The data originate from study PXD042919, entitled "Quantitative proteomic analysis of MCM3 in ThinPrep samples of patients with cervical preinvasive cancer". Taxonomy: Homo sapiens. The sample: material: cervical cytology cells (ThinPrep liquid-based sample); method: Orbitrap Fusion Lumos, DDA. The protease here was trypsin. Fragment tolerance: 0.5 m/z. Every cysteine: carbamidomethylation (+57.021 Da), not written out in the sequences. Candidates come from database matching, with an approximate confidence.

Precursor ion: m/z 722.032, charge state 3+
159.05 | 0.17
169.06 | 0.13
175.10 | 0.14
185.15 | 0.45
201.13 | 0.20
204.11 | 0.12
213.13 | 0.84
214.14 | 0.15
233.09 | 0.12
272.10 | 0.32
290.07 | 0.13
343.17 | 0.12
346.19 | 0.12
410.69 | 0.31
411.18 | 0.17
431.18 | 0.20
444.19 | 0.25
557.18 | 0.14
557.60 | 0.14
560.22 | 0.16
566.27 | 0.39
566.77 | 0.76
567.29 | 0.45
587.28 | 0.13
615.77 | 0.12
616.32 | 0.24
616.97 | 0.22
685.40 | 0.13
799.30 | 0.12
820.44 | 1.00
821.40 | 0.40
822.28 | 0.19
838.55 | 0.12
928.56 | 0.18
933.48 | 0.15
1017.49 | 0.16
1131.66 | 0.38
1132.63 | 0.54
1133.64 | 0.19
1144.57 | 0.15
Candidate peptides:
* MSAAEAVKEKWLPYEAGQR | fairly high
Elemental formula: C96H150N26O29S
Calculated monoisotopic mass: 2163.0783 Da
Share of listed intensity explained: 36%
Bonds covered: 6 of 18
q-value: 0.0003
Residues the ladder does not order: M1-A3, A4-W11, P13-Y14, A16-Q18
Peak identities: y1 175.10 | y4 431.18 | y5 560.22 | y7 820.44 | y8 933.48 | b3 290.07 | b11^2 616.32 | b2-H2O 201.13 | b3-H2O 272.10 | y3-NH3 or b4-H2O 343.17 | y7^2 or y10-H2O^3 410.69 | y18^2 or a10 1017.49 | Imm-W 159.05 | y7 13C 821.40